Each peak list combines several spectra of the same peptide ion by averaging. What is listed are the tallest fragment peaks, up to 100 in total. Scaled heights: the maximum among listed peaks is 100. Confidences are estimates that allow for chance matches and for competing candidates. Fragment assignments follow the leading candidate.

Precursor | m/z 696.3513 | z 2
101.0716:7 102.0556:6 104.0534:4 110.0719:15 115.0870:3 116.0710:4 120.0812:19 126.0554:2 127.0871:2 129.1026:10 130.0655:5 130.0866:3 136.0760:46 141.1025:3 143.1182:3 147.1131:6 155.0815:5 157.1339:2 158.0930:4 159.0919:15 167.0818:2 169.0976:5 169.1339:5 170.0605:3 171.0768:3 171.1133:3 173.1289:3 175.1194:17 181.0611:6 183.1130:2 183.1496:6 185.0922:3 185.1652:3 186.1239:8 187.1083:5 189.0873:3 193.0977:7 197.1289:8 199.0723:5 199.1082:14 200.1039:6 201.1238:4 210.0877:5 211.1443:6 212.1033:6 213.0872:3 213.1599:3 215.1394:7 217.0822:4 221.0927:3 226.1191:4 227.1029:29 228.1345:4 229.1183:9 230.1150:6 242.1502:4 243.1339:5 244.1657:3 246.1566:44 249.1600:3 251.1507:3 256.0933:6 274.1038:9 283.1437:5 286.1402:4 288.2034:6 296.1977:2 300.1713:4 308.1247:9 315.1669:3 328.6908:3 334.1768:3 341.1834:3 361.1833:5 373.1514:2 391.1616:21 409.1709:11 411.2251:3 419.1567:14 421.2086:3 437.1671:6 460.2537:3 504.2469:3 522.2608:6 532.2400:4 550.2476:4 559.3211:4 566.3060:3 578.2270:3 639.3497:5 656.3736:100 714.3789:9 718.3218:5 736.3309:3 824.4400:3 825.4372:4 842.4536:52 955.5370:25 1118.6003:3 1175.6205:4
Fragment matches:
175.1194  y1+ +R
246.1566  y2+ +A
361.1833  y3+ +D
460.2537  y4+ +V
559.3211  y5+ +V
656.3736  y6+ +P
328.6908  y6++
842.4536  y7+ +W
955.5370  y8+ +L
1118.6003  y9+ +Y
1175.6205  y10+ +G
217.0822  b2+ +ES
274.1038  b3+ +G
437.1671  b4+ +Y
550.2476  b5+ +L
736.3309  b6+ +W
158.0930  y1-NH3+
639.3497  y6-NH3+
824.4400  y7-H2O+
199.0723  b2-H2O+
256.0933  b3-H2O+
419.1567  b4-H2O+
532.2400  b5-H2O+
718.3218  b6-H2O+
102.0556  a1+
189.0873  a2+
409.1709  a4+
522.2608  a5+
169.1339  internal-PV-CO
193.0977  internal-GY-CO
197.1289  internal-PV
221.0927  internal-GY
286.1402  internal-VDA
296.1977  internal-PVV
300.1713  internal-LW
308.1247  internal-SGY
334.1768  internal-GYL
411.2251  internal-PVVD
421.2086  internal-SGYL
136.0760  imm(Y)
159.0919  imm(W)
Best hit: ESGYLWPVVDAR - 99%
Monoisotopic mass: 1390.6881 Da | Bond coverage: 10 of 11 | Residues the ladder does not order: E1-S2

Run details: This one is from Escherichia coli. Frag. method: HCD.